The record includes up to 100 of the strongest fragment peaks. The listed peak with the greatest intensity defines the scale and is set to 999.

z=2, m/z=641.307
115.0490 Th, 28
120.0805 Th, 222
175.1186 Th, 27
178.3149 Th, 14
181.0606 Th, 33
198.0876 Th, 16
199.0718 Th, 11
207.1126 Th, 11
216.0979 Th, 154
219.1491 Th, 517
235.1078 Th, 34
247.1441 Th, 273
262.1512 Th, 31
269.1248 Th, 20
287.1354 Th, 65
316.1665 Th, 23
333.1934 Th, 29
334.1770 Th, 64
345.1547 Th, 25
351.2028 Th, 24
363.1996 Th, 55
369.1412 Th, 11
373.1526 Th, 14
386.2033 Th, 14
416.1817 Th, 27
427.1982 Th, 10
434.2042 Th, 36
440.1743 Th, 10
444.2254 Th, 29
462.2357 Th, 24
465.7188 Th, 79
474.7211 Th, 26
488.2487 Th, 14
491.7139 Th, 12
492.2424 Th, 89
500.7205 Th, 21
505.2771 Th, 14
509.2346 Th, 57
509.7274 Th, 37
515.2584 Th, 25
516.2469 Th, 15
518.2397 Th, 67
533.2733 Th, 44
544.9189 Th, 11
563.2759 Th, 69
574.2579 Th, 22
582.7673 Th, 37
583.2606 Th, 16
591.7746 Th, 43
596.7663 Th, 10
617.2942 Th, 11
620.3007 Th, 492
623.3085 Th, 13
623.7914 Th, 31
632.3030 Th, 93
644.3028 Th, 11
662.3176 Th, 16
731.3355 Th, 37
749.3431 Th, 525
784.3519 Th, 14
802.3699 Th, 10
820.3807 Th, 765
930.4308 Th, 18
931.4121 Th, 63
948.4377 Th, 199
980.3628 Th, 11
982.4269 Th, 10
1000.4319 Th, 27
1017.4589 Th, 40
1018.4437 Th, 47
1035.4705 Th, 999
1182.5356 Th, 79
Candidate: VFSQAEGAETSR (prob. 0.99)
PTMs: none | Chemical formula: C53H84N16O21 | Bond coverage: 11 of 11 | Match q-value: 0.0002 | Observed mass: 1280.599 Da | Order not fixed by the main ion series: none
Annotation: 1035.47 [y10], 820.38 [y8], 749.34 [y7], 219.15 [a2], 620.30 [y6], 247.14 [b2], 120.08 [immonium F], 948.44 [y9], 216.10 [internal SQ], 632.30 [parent-H2O^2], 492.24 [y4], 465.72 [y9-H2O^2], 1182.54 [y11], 563.28 [y5], 518.24 [y10^2], 287.14 [internal SQA], 334.18 [b3], 931.41 [y9-NH3], 509.23 [y10-H2O^2], 363.20 [y3], 1018.44 [y10-NH3], 533.27 [b5], 591.77 [y11^2], 1017.46 [y10-H2O], 731.34 [y7-H2O], 582.77 [y11-H2O^2], 509.73 [y10-NH3^2], 434.20 [internal FSQA], 235.11 [internal FS], 262.15 [y2], 444.23 [b4-H2O], 175.12 [y1], 474.72 [y9^2], 515.26 [b5-H2O], 462.24 [b4], 316.17 [b3-H2O], 269.12 [internal SQA-H2O], 930.43 [y9-H2O], 583.26 [y11-NH3^2], 198.09 [internal SQ-H2O], 662.32 [b6], 516.25 [b5-NH3], 505.28 [a5], 644.30 [b6-H2O], 207.11 [internal FS-CO], 802.37 [y8-H2O]

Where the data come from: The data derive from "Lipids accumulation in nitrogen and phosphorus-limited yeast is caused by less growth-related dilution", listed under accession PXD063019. The study covers Yarrowia lipolytica and Rhodotorula toruloides. The sample: strain: IFO0880; material: cells; method: label-free data-dependent acquisition, Orbitrap Fusion Lumos. Digestion protease: trypsin. Fragment ions were generated by HCD.